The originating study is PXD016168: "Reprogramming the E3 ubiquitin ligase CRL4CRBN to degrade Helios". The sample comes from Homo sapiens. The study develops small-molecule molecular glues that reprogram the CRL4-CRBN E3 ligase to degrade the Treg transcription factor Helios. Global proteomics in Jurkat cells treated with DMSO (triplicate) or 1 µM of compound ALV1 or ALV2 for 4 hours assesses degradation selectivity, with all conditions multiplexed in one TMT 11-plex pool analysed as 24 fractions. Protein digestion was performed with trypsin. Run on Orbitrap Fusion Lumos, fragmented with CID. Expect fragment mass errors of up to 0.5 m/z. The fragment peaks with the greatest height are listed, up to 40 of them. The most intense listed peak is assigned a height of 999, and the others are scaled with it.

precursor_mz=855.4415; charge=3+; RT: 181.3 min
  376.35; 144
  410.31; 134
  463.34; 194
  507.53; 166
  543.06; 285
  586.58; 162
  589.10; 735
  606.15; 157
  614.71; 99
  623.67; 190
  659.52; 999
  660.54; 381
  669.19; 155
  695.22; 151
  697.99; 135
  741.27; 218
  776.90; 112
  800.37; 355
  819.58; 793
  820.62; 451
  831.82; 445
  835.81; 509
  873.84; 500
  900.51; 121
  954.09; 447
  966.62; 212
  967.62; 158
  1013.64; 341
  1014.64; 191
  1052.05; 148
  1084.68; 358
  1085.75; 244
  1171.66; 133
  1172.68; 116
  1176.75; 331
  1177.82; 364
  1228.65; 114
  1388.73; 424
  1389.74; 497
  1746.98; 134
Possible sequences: {"[TMT6plex]-PVNDMNIASGC[Carbamidomethyl]PLFC[Carbamidomethyl]PVSK[TMT6plex]": "99%"}
Modified residues: a TMT 6/10/11-plex tag on the N-terminus, carbamidomethylation on C11, carbamidomethylation on C15 and a TMT 6/10/11-plex tag on K19 | Calculated monoisotopic mass: 2563.3003 Da | Share of listed intensity explained: 75% | Source protein: TNF receptor-associated factor 2 (TRAF2, Q12933) | Neutral mass: 2563.303 Da | Stretches of unproven order: P1-N6, P12-L13, P16-V17
Ion assignments:
  376.35; 144 (y(1))
  410.31; 134 (y(5)++)
  463.34; 194 (y(2))
  507.53; 166 (b(7)++)
  543.06; 285 (b(8)++)
  586.58; 162 (b(9)++)
  589.10; 735 (y(8)++)
  606.15; 157 (b(10)-H2O++)
  614.71; 99 (b(10)++)
  623.67; 190 (?)
  659.52; 999 (y(4))
  660.54; 381 (y(4) iso1)
  669.19; 155 (y(9)++)
  695.22; 151 (b(11)++)
  697.99; 135 (?)
  741.27; 218 (y(11)++)
  776.90; 112 (?)
  800.37; 355 (b(13)++)
  819.58; 793 (y(5))
  820.62; 451 (y(5) iso1)
  831.82; 445 (?)
  835.81; 509 (?)
  873.84; 500 (b(14)++)
  900.51; 121 (b(6))
  954.09; 447 (?)
  966.62; 212 (y(6))
  967.62; 158 (y(6) iso1)
  1013.64; 341 (b(7))
  1014.64; 191 (b(7) iso1)
  1052.05; 148 (?)
  1084.68; 358 (b(8))
  1085.75; 244 (b(8) iso1)
  1171.66; 133 (b(9))
  1172.68; 116 (b(9) iso1)
  1176.75; 331 (y(8))
  1177.82; 364 (?)
  1228.65; 114 (b(10))
  1388.73; 424 (b(11))
  1389.74; 497 (?)
  1746.98; 134 (?)